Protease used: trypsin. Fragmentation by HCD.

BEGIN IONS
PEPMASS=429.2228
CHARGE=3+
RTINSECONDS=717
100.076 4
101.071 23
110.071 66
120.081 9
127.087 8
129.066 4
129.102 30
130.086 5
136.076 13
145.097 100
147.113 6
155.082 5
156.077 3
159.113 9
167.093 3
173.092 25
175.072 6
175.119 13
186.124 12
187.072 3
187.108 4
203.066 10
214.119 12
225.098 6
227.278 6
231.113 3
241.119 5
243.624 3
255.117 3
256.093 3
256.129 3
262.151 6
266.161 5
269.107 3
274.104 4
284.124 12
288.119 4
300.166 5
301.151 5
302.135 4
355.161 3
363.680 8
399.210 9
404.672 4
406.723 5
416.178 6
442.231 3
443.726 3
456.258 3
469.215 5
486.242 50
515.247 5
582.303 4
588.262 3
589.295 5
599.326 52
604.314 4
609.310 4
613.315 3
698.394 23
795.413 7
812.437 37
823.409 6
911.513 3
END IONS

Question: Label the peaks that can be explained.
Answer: a2 145.097, immonium H 110.071, y5 599.326, y4 486.242, y7 812.437, b2 173.092, y6 698.394, y1 175.119, int(VN) 214.119, int(DSV-18) 284.124, int(VN-28) 186.124, int(DS) 203.066, int(SV-28) 159.113, y3 399.210, y7-17 795.413, y2 262.151, int(SH) 225.098, int(DS-28) 175.072, int(DSVN) 416.178, y7(2+) 406.723, int(SVN) 301.151, b2-18 155.082, y4-17 469.215, y5(2+) 300.166, int(ADS) 274.104, int(SV) 187.108, y5-17 582.303, int(DSV) 302.135, b3 288.119, y8 911.513, int(ADS-18) 256.093, y4(2+) 243.624, b6 588.262, y8(2+) 456.258, int(AD) 187.072

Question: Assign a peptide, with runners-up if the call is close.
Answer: {"TADSVNVISHSR": 0.99}